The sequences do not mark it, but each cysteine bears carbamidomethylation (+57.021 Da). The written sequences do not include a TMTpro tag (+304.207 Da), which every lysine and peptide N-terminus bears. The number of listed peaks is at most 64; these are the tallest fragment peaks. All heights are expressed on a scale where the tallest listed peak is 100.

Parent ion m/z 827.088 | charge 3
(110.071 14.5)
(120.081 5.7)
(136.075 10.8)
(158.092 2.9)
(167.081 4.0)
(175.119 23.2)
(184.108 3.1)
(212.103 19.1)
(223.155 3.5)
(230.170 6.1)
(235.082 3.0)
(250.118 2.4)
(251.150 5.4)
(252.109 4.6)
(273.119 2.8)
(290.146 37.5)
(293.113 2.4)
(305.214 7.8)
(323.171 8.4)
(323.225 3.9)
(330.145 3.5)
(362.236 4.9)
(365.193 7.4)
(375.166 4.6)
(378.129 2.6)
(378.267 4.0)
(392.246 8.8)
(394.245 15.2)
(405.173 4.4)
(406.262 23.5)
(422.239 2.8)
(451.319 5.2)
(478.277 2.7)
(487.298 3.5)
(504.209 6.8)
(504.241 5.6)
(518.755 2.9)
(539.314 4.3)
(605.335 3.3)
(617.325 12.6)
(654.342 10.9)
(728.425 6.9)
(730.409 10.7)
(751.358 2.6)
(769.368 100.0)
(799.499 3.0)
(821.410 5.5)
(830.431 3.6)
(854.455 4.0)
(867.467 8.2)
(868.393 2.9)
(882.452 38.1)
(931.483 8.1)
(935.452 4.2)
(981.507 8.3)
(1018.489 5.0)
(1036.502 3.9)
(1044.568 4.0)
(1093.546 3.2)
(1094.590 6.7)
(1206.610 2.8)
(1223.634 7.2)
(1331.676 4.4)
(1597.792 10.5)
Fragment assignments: y1 +R = 175.119, y2 +D = 290.146, y3 +D = 405.173, y4 +V = 504.241, y5 +I = 617.325, y6 +L = 730.409, y7 +H = 867.467, y8 +N = 981.507, y9 +L = 1094.590, y10 +E = 1223.634, y13 +PNY = 1597.792, b1 +S = 392.246, b2 +F = 539.314, b3 +D = 654.342, b4 +D = 769.368, b5 +I = 882.452, b7 +PN = 1093.546, y1-NH3 = 158.092, y2-NH3 = 273.119, y10-NH3 = 1206.610, b4-H2O = 751.358, a5 = 854.455, precursor-NH3+++ = 821.410, internal-PN-CO = 184.108, internal-PN = 212.103, internal-HL-CO = 223.155, internal-HL = 251.150, internal-NH = 252.109, internal-YE = 293.113, internal-LNH = 365.193, internal-PNY = 375.166, internal-FDD = 378.129, internal-LNHL = 478.277, internal-PNYE = 504.209, immonium H = 110.071, immonium F = 120.081, immonium Y = 136.075, tag ion = 305.214
Putative peptide: SFDDIPNYELNHLIVDDR (0.99)
Matched intensity: 75%
Bonds covered: 16 of 17
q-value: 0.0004
Source protein: Carbohydrate sulfotransferase 12 (Chst12, Q99LL3)
Protein positions: 150-167
Measured neutral mass: 2478.242 Da
Residues the ladder does not order: P6-N7
Further peaks fit a co-eluting peptide: WNTDNTLGTEITVEDQLAR, charge 3, m/z 827.42; its peaks: y4 = 487.298, b2 = 605.335, y7 = 830.431, y8 = 931.483, b5 = 935.452, b6 = 1036.502, y9 = 1044.568, y12 = 1331.676

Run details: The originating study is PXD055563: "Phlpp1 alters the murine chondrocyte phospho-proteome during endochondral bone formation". This sample is of Mus musculus origin. Experimental condition: material: chondrocytes; extract: total protein (unenriched); fraction: 08. Protease: trypsin. Instrument: Orbitrap Fusion Lumos.